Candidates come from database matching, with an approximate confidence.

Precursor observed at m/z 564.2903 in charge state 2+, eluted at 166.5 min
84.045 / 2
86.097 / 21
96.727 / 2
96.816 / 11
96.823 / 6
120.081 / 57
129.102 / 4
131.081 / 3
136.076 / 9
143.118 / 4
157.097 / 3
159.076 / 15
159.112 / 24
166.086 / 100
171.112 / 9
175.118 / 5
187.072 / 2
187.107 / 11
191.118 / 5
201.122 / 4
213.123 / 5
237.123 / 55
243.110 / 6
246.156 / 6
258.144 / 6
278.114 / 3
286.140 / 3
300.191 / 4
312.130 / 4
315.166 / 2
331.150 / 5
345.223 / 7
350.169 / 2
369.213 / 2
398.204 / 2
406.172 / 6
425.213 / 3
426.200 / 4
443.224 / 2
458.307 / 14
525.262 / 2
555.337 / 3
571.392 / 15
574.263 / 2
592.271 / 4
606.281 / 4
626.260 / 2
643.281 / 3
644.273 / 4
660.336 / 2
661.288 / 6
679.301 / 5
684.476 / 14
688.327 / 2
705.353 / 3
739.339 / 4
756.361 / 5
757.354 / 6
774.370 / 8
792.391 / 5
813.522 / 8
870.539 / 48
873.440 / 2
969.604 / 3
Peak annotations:
166.086 → y1 +F
237.123 → y2 +A
187.107 → b2 +SV
350.169 → b3 +Y
592.271 → b5 +NQ
679.301 → b6 +S
792.391 → b7 +L
574.263 → b5-H2O
661.288 → b6-H2O
774.370 → b7-H2O
873.440 → b8-H2O
159.112 → a2
143.118 → int. VA-CO
171.112 → int. VA
201.122 → int. SL
243.110 → int. NQ
278.114 → int. YN
300.191 → int. SLV
406.172 → int. YNQ
443.224 → int. NQSL
84.045 → Q-NH3 immonium
86.097 → L/I immonium
120.081 → F immonium
136.076 → Y immonium
Best match: SVYNQSLVAF
Estimated confidence: very strong
Calculated mass: 1126.5659 Da
Precursor mass error: +0.2 ppm
Specificity: one end was not made by the enzyme

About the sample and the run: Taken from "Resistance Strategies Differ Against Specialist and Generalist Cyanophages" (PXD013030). Sample conditions: organism: Synechococcus; treatment: cyanophage infection. Enzymatic digestion was performed using trypsin. Fragment spectra were generated by HCD and measured on Q Exactive.